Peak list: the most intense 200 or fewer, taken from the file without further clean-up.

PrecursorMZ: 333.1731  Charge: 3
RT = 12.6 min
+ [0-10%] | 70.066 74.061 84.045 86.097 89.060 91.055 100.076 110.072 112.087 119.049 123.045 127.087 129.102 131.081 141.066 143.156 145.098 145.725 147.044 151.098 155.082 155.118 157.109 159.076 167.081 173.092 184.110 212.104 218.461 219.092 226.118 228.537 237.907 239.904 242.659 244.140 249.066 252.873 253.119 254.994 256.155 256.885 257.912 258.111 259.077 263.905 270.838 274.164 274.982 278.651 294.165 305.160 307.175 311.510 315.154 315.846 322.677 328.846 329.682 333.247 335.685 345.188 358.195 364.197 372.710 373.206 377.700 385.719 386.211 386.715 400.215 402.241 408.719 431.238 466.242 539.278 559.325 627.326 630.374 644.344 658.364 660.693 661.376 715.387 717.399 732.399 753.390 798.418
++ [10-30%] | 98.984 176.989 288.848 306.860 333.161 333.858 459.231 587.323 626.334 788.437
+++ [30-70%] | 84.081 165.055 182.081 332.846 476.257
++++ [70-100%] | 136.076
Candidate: RSTNKGTAY (firm, 99%)
Modifications: none
Calculated mass: 996.4989 Da
Precursor error: -1.4 ppm
Explained intensity: 36%
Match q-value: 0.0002
Protein: Probable ATP-dependent RNA helicase DDX17 (DDX17, Q92841)
Species: Homo sapiens
Observed mass: 996.497 Da
Residues the ladder does not order: R1-S2
Matched peaks: {"74.06": "immonium T", "84.08": "immonium K-NH3", "112.09": "immonium R-NH3", "136.08": "immonium Y", "182.08": "y1", "244.14": "b2", "253.12": "y2", "294.17": "b5++", "322.68": "b6++", "345.19": "b3", "364.20": "b7-H2O++", "373.21": "b7++", "408.72": "b8++", "431.24": "a4", "459.23": "b4", "539.28": "y5", "587.32": "b5", "626.33": "b6-H2O", "627.33": "b6-NH3", "644.34": "b6", "798.42": "b8-H2O"}

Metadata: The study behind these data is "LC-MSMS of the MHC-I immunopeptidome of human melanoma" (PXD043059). In terms of species, the sample is from Homo sapiens. Sample details: extract: MHC class I immunoprecipitated peptides. These peptides were analyzed without prior protease digestion. Data acquired on orbitrap.